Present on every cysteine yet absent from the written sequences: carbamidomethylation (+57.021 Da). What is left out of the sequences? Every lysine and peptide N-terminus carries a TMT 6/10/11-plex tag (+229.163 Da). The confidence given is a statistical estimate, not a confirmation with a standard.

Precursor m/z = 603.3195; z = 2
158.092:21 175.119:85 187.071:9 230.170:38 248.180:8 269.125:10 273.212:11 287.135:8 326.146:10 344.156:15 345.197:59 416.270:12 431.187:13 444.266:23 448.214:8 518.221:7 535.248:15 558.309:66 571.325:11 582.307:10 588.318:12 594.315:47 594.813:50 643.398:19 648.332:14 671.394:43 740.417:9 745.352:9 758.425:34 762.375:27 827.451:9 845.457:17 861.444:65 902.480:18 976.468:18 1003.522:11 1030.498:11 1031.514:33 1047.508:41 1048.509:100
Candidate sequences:
1. DVNLSSGER (0.99)
Formula: C46[13C]4H85N14[15N]O19
Theoretical neutral mass: 1204.6251 Da
Backbone bonds with an ion: 8 of 8
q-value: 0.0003
Observed mass: 1204.624 Da
Stretches of unproven order: none
Fragment assignments: 158.092 y1-NH3, 175.119 y1, 187.071 GE internal, 230.170 tag ion, 287.135 y2-NH3, 344.156 y3-NH3, 345.197 b1, 416.270 a2, 431.187 y4-NH3, 444.266 b2, 448.214 y4, 518.221 y5-NH3, 535.248 y5, 558.309 b3, 594.315 prec-H2O 2+, 594.813 prec-H2O 2+ isotope, 643.398 a4, 648.332 y6, 671.394 b4, 740.417 b5-H2O, 745.352 y7-NH3, 758.425 b5, 762.375 y7, 827.451 b6-H2O, 845.457 b6, 861.444 y8, 902.480 b7, 1003.522 a8, 1031.514 b8

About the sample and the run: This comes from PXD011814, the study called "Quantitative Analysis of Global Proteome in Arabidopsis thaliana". The sample comes from Arabidopsis thaliana. Sample conditions: material: seedling. For digestion, trypsin was used. The mass spectrometer used was Q Exactive, with HCD as the fragmentation method.